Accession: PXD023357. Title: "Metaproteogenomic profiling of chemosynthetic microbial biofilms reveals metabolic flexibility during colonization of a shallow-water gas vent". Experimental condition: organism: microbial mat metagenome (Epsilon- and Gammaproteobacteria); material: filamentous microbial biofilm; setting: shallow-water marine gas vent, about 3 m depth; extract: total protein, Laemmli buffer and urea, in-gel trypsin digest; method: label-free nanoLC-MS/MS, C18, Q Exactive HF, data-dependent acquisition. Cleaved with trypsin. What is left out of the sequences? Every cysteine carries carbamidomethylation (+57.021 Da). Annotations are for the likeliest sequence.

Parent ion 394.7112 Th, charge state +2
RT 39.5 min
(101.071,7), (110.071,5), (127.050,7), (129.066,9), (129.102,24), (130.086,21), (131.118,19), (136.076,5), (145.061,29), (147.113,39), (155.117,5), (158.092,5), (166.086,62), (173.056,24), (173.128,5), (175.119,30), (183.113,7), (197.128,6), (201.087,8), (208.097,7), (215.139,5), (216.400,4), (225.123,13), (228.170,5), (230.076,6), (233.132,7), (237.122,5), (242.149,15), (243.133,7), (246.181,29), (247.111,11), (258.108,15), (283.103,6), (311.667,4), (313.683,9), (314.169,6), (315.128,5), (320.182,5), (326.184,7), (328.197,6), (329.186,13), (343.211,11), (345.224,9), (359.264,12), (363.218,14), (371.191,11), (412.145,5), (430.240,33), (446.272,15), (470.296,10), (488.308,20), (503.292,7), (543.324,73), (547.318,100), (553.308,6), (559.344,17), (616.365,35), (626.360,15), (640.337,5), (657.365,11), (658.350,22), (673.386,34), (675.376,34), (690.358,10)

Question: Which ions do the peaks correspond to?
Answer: y1 = 147.113; y2 = 246.181; y3 = 359.264; y4 = 488.308; y5 = 559.344; y6 = 616.365; y7 = 673.386; b2 = 173.056; b3 = 230.076; y1-18 = 129.102; y1-17 = 130.086; y2-18 = 228.170; y4-18 = 470.296; b4-18 = 283.103; b5-18 = 412.145; a2 = 145.061; int. GAE = 258.108; int. AEI = 314.169; int. GGAE = 315.128; int. GAEI = 371.191

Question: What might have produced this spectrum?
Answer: N(deam)GGAEIVK - 99%

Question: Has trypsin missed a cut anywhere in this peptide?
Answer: Count: 0.

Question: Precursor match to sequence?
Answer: +0.3 ppm, based on a calculated m/z of 394.7111.